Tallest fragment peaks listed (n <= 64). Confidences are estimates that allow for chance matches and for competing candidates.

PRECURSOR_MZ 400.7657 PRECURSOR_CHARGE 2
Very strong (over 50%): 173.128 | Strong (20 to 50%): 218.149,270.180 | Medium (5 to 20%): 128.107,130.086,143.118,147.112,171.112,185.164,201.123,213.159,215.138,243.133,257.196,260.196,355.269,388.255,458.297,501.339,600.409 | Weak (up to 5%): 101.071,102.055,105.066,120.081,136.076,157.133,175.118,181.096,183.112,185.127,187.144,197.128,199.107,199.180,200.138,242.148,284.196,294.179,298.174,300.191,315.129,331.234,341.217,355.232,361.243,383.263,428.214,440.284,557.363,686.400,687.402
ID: SIVIGIAK (prob. 0.99)
Modified residues: none; Molecular formula: C37H69N9O10; Calculated monoisotopic mass: 799.5167 Da; Cleavages seen: 6 of 7; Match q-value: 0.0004; Protein: B3/B4 tRNA-binding domain-containing protein (HMPREF9195_00826, A0AA87NMK3); Location: 16-23; Neutral mass: 799.517 Da
Matched peaks: 147.112 y1 +K | 218.149 y2 +A | 331.234 y3 +I | 388.255 y4 +G | 501.339 y5 +I | 600.409 y6 +V | 201.123 b2 +SI | 300.191 b3 +V | 130.086 y1-17 | 200.138 y2-18 | 183.112 b2-18 | 173.128 a2 | 143.118 internal IG-28 | 157.133 internal IA-28 | 171.112 internal IG | 185.127 internal IA | 185.164 internal IV-28 | 213.159 internal IV | 242.148 internal GIA | 270.180 internal VIG | 284.196 internal IGI | 355.232 internal IGIA | 383.263 internal IVIG

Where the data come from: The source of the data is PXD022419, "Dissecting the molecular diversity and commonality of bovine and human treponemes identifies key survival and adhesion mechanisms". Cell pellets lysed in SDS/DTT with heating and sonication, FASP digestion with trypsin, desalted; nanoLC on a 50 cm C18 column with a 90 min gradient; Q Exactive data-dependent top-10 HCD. Recorded for this sample: material: cell pellet. The digest was prepared with trypsin. Instrument = Q Exactive.